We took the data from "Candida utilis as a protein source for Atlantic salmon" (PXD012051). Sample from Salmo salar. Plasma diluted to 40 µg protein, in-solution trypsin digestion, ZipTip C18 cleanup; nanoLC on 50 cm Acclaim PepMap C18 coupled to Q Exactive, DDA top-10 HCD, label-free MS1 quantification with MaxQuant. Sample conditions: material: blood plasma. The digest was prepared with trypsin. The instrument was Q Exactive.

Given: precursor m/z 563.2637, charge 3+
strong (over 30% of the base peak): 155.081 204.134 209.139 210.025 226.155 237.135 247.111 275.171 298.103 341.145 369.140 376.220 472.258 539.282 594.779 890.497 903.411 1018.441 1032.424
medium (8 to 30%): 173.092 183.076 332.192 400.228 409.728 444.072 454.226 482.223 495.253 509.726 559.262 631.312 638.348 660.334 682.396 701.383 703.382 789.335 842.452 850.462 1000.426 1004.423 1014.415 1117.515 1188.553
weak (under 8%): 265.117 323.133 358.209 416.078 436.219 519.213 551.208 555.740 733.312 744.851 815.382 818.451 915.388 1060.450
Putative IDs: {"EADAIAVDGGEVYTAGK, carrying a sodium ion in place of a proton (+21.982 Da) at an undetermined site": "90%"}
Peak labels: 173.092: a2+, 183.076: b2-H2O+, 204.134: y2+, 265.117: internal-YT, 275.171: y3+, 298.103: b3-H2O+, 358.209: y4-H2O+, 369.140: b4-H2O+, 376.220: y4+, 482.223: b5-H2O+, 509.726: y10++, 539.282: y5+, 559.262: y11++, 594.779: y12++, 638.348: y6+, 903.411: y9+, 1000.426: y10-H2O+, 1018.441: y10+, 1032.424: b11-H2O+, 1117.515: y11+, 1188.553: y12+